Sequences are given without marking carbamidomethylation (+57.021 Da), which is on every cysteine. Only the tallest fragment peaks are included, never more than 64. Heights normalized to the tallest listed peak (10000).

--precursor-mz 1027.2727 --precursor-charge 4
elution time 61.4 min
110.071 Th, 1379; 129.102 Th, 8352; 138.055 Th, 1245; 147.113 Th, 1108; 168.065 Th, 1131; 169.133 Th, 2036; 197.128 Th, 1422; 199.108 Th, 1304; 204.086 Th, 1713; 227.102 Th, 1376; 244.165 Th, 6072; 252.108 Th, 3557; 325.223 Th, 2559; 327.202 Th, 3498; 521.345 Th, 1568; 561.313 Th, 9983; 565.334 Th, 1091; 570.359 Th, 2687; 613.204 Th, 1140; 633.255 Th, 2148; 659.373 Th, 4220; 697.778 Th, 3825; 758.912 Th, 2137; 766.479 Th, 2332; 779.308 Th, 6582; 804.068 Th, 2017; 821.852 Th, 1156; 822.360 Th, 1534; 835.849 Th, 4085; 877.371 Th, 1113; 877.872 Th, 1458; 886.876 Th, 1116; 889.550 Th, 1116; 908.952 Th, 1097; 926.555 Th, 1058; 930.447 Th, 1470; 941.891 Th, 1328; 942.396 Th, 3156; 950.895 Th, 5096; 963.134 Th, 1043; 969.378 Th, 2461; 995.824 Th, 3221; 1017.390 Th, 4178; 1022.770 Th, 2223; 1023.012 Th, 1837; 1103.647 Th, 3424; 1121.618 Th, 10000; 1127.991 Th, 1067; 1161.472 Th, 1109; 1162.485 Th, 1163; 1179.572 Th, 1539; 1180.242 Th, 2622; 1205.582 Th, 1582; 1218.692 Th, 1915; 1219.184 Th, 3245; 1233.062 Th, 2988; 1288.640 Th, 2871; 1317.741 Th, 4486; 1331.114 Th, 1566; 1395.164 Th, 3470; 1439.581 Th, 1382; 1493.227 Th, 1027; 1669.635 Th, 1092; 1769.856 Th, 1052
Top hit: EYERYEEHEEYITEPEKPIPVKPVPEEPVPTKPK
Assignment confidence: fairly high
Formula: C188H285N43O60
Calculated monoisotopic mass: 4105.0572 Da
Species: Homo sapiens
Fragment matches:
110.071 Th, 1379 (immonium H); 129.102 Th, 8352 (y1-18); 138.055 Th, 1245 (?); 147.113 Th, 1108 (y1); 168.065 Th, 1131 (?); 169.133 Th, 2036 (int PV-28); 197.128 Th, 1422 (int PV); 199.108 Th, 1304 (int PT); 204.086 Th, 1713 (?); 227.102 Th, 1376 (int EP); 244.165 Th, 6072 (y2); 252.108 Th, 3557 (?); 325.223 Th, 2559 (int PVK); 327.202 Th, 3498 (int PTK); 521.345 Th, 1568 (int PVKPV); 561.313 Th, 9983 (y10^2); 565.334 Th, 1091 (int PEKPI); 570.359 Th, 2687 (y5); 613.204 Th, 1140 (?); 633.255 Th, 2148 (b9^2); 659.373 Th, 4220 (y12^2); 697.778 Th, 3825 (b10^2); 758.912 Th, 2137 (?); 766.479 Th, 2332 (y7); 779.308 Th, 6582 (b11^2); 804.068 Th, 2017 (?); 821.852 Th, 1156 (?); 822.360 Th, 1534 (?); 835.849 Th, 4085 (b12^2); 877.371 Th, 1113 (b13-18^2); 877.872 Th, 1458 (b13-18^2 iso1); 886.876 Th, 1116 (?); 889.550 Th, 1116 (?); 908.952 Th, 1097 (?); 926.555 Th, 1058 (y17^2); 930.447 Th, 1470 (b22^3); 941.891 Th, 1328 (b14-18^2); 942.396 Th, 3156 (?); 950.895 Th, 5096 (b14^2); 963.134 Th, 1043 (?); 969.378 Th, 2461 (?); 995.824 Th, 3221 (b24^3); 1017.390 Th, 4178 (?); 1022.770 Th, 2223 (p-18^4); 1023.012 Th, 1837 (p-17^4); 1103.647 Th, 3424 (y20^2); 1121.618 Th, 10000 (y10); 1127.991 Th, 1067 (b17^2); 1161.472 Th, 1109 (?); 1162.485 Th, 1163 (?); 1179.572 Th, 1539 (b29^3); 1180.242 Th, 2622 (?); 1205.582 Th, 1582 (?); 1218.692 Th, 1915 (y22^2); 1219.184 Th, 3245 (y22^2 iso1); 1233.062 Th, 2988 (b19^2); 1288.640 Th, 2871 (?); 1317.741 Th, 4486 (y12); 1331.114 Th, 1566 (b21^2); 1395.164 Th, 3470 (b22^2); 1439.581 Th, 1382 (?); 1493.227 Th, 1027 (b24^2); 1669.635 Th, 1092 (?); 1769.856 Th, 1052 (?)

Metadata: The sample was sourced from Homo sapiens. Conditions of this sample: method: strong cation exchange fractionation; extract: strong cation exchange peptide fraction; fraction: SCX fraction 5. The digest was prepared with trypsin. Peptides were fragmented with HCD.